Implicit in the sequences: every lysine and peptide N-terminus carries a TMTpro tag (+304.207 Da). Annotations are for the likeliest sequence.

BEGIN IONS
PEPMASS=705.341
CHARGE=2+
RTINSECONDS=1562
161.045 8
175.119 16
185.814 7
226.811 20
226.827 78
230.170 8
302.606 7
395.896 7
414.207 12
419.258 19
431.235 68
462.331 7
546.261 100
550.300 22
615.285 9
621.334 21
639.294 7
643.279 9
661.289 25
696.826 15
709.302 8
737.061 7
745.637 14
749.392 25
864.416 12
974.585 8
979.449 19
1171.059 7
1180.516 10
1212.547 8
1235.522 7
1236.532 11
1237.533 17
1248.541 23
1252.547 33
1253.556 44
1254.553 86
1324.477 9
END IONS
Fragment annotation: y1 +R (175.119), y3 +QQ (431.235), y4 +D (546.261), y5 +N[Deamidated] (661.289), b1 +N (419.258), b2 +M (550.300), b3 +A (621.334), b4 +Q (749.392), b5 +N[Deamidated] (864.416), b6 +D (979.449), y3-NH3 (414.207), y5-H2O (643.279), precursor-NH3++ (696.826)
Putative peptide: NMAQN[Deamidated]DQQR
How sure: confident
Chemical formula: C49[13C]7H93N17[15N]2O21S
Cleavages seen: 7 of 8
Measured neutral mass: 1408.667 Da
Residues the ladder does not order: none

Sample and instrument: Digestion of the proteins employed trypsin. Source instrument: Orbitrap Fusion Lumos.